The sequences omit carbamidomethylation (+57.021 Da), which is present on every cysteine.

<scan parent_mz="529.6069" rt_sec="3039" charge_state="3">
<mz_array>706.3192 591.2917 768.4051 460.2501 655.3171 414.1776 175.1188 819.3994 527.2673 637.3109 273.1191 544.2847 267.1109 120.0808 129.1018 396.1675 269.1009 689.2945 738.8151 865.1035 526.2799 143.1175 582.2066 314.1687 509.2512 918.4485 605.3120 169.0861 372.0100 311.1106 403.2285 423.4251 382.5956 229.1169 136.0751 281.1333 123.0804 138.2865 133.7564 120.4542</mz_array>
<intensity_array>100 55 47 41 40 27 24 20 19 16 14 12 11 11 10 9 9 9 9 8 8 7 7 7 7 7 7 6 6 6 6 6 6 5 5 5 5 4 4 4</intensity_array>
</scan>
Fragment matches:
immonium F 120.0808
y1 175.1188
ID internal 229.1169
b2 267.1109
y2-NH3 273.1191
b3-H2O 396.1675
y3 403.2285
b3 414.1776
y4 460.2501
b4-H2O 509.2512
HFLQ internal 526.2799
b4 527.2673
y5 591.2917
b5-H2O 637.3109
b5 655.3171
y6-NH3 689.2945
y6 706.3192
b6 768.4051
y7 819.3994
Call: EHFLQLIDMGIDR
Certainty: confident, 99%
Modifications: none; Theoretical neutral mass: 1585.7923 Da; Source protein: Deoxyribose-phosphate aldolase (deoC, B0MEI3); Location: 209-221; Precursor neutral mass: 1585.799 Da

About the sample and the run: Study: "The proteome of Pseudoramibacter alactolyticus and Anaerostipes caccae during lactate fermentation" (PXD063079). Organisms in this study: Anaerostipes caccae and Pseudoramibacter alactolyticus. Sample details: material: cells; time: mid-exponential phase. Digestion of the proteins employed trypsin. Spectra from Q Exactive, fragmentation method HCD.